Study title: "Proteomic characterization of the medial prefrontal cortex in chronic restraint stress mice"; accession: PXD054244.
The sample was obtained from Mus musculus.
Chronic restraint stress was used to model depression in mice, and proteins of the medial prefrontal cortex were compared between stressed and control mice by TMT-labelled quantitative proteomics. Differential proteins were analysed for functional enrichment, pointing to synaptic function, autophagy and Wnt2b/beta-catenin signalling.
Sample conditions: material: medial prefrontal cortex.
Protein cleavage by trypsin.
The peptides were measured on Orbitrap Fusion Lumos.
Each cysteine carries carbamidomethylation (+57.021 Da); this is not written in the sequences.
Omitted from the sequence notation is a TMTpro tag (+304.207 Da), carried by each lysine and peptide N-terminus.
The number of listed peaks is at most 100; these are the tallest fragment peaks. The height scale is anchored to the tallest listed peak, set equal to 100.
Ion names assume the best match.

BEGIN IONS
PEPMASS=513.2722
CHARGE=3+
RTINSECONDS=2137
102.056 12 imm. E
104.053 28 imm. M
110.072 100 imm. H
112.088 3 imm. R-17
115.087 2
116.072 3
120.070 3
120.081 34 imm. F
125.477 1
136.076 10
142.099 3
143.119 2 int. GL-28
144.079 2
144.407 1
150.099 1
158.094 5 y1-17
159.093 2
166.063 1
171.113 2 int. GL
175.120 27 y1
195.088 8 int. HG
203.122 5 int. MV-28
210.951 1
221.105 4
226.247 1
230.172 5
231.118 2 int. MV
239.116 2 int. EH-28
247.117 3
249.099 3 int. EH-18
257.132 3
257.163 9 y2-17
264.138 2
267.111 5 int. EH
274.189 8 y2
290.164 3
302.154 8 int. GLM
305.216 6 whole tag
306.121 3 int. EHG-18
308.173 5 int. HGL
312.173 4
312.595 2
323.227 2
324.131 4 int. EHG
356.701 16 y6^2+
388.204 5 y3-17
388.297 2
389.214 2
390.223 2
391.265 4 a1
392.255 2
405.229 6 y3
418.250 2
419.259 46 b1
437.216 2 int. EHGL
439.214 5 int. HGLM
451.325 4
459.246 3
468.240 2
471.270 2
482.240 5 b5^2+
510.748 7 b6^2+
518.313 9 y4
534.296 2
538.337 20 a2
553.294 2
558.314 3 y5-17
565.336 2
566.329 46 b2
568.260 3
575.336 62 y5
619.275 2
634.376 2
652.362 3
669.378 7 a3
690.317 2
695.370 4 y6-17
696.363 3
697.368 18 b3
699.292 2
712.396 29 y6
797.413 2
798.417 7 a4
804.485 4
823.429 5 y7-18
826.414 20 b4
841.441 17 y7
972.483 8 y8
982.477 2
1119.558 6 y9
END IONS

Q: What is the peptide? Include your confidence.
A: NFMEHGLMVR
Confidence: almost certain, 99%
Likely interfering peptide: SLELGHSGLYACFHR (4+, m/z 513.52): y3 459.246, b3 634.376, y5 690.317, b5 804.485